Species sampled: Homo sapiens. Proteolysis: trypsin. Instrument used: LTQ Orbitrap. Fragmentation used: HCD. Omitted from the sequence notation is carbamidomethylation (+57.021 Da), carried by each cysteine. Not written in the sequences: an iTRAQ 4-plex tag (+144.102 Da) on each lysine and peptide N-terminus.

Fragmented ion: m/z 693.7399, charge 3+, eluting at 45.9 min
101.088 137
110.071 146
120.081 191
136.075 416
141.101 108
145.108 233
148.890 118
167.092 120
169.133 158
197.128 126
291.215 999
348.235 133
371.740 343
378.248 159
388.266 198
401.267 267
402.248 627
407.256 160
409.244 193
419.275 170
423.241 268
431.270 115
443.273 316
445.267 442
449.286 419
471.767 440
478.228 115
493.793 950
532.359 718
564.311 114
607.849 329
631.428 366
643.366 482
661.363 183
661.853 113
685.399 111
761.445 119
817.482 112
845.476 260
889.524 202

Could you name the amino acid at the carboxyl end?
K (lysine).

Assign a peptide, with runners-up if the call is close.
LKETEPVEAYVIQK
Posterior probability: 0.99

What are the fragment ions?
291.215 [y1], 419.275 [y2], 532.359 [y3], 631.428 [y4], 889.524 [b5], 445.267 [b5(2+)], 493.793 [b6(2+)], 607.849 [b8(2+)], 643.366 [b9(2+)], 401.267 [y2-H2O], 402.248 [y2-NH3], 371.740 [b4-H2O(2+)], 169.133 [internal-PV-CO], 197.128 [internal-PV], 136.075 [imm. Y]

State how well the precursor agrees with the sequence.
The calculated m/z is 693.7402, so the error is -0.5 ppm.

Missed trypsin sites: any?
No cut occurred after K2, so the count is 1.

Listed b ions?
b5, b6, b8 and b9.